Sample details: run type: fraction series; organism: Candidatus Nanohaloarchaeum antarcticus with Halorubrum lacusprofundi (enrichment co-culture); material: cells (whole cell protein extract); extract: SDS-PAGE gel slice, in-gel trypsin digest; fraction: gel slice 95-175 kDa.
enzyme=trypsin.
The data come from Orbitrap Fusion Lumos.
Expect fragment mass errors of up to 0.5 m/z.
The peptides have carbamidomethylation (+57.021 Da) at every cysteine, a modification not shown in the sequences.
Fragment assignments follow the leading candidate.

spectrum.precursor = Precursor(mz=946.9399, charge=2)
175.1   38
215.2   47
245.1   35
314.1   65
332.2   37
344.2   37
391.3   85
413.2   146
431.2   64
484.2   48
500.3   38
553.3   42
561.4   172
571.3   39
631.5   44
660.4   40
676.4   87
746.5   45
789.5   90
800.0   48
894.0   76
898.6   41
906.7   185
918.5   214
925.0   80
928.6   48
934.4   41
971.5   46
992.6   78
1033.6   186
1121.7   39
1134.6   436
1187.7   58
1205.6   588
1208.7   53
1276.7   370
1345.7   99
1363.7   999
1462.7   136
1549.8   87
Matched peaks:
m/z 175.1: y1
m/z 215.2: b2
m/z 344.2: b3
m/z 391.3: y3
m/z 413.2: b4-H2O
m/z 431.2: b4
m/z 561.4: y5
m/z 660.4: a7
m/z 676.4: y6
m/z 789.5: y7
m/z 918.5: y8
m/z 1033.6: y9
m/z 1134.6: y10
m/z 1187.7: y11-H2O
m/z 1205.6: y11
m/z 1276.7: y12
m/z 1345.7: y13-H2O
m/z 1363.7: y13
m/z 1462.7: y14
m/z 1549.8: y15
Leading candidate: VDESVSAATDEIDAVSER (confident, 99%)
Formula: C76H125N21O35 | Explained intensity: 78% | Bond coverage: 14 of 17 | Neutral mass: 1891.865 Da | Stretches of unproven order: V1-D2, A14-V15, S16-E17